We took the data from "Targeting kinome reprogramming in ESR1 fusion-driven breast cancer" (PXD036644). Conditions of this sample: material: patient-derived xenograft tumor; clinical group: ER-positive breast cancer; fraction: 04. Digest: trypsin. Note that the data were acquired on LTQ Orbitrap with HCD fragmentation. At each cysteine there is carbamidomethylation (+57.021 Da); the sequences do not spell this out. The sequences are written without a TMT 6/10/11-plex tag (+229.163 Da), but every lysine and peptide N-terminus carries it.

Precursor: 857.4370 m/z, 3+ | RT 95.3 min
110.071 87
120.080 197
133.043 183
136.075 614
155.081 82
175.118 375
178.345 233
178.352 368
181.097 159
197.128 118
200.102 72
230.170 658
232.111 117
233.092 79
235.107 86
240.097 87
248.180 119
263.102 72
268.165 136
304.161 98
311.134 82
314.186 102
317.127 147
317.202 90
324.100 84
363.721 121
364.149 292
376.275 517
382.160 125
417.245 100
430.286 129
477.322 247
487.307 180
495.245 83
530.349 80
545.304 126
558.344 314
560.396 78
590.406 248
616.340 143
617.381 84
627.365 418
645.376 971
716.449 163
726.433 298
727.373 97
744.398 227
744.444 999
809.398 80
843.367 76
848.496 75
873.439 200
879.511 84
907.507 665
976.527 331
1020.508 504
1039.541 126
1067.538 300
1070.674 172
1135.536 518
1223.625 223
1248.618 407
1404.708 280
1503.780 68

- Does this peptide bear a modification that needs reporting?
  Modifications to report: none.

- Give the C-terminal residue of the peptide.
  The residue is arginine (R).

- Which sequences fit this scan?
  1) SLGASVYCVGVLDFEQAQLER (high)

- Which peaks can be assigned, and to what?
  {"744.44": "b6", "645.38": "b5", "907.51": "b7", "230.17": "cleaved tag", "136.08": "immonium Y", "1135.54": "y9", "1020.51": "y8", "627.37": "b5-H2O", "1248.62": "y10", "175.12": "y1", "558.34": "b4", "1067.54": "b8", "726.43": "b6-H2O", "1404.71": "y12", "744.40": "y6", "1223.63": "b10", "873.44": "y7", "120.08": "immonium F", "133.04": "immonium C(cam)", "487.31": "b3", "716.45": "a6", "317.13": "int CVG", "616.34": "y5", "430.29": "b2", "1039.54": "a8", "545.30": "y4", "417.25": "y3", "304.16": "y2", "727.37": "y6-NH3", "317.20": "b1", "235.11": "int DF-CO", "324.10": "int YC", "617.38": "a5", "879.51": "a7", "530.35": "a4", "200.10": "int QA", "263.10": "int DF", "1503.78": "y13"}

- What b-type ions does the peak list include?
  b1, b2, b3, b4, b5, b6, b7, b8 and b10.

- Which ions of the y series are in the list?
  y1, y2, y3, y4, y5, y6, y7, y8, y9, y10, y12 and y13.

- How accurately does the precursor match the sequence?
  Calc. m/z 857.4423, error -6.1 ppm.